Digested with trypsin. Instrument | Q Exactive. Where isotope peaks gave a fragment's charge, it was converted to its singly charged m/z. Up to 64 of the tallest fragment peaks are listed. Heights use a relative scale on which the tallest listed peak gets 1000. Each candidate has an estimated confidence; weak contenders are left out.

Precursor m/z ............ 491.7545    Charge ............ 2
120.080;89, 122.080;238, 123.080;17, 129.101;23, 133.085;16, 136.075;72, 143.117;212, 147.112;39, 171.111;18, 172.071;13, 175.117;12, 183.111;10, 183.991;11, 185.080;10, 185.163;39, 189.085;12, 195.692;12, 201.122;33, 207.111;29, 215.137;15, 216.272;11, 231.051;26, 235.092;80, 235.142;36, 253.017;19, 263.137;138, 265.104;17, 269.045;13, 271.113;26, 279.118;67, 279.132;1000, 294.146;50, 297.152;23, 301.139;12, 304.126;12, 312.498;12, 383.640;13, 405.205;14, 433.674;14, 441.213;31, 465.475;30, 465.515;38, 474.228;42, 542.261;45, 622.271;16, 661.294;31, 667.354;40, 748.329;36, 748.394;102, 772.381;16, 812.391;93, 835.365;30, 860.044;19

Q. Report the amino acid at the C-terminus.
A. K, that is, lysine.

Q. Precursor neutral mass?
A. The value is 981.494 Da, the product of (m/z − 1.00728) and 2.

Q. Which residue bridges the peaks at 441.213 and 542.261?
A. Between the peaks lies a gap of 101.048, matching threonine (T), for which the residue mass is 101.048.

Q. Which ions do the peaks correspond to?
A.
| m/z | ion |
|---|---|
| 147.112 | y1 |
| 294.146 | y2 |
| 441.213 | y3 |
| 542.261 | y4 |
| 812.391 | y7 |
| 171.111 | b2 |
| 129.101 | y1-18 |
| 748.394 | y7-64 |
| 143.117 | a2 |
| 120.080 | Imm-F |

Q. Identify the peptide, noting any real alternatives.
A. GLGNVTFM(+15.99)K
Certainty: firm, 99%
Close rivals: nothing close

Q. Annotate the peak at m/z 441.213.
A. Ion: y3. m/z: 441.213. Corresponds to the last 3 residues (FMK), charge 1+.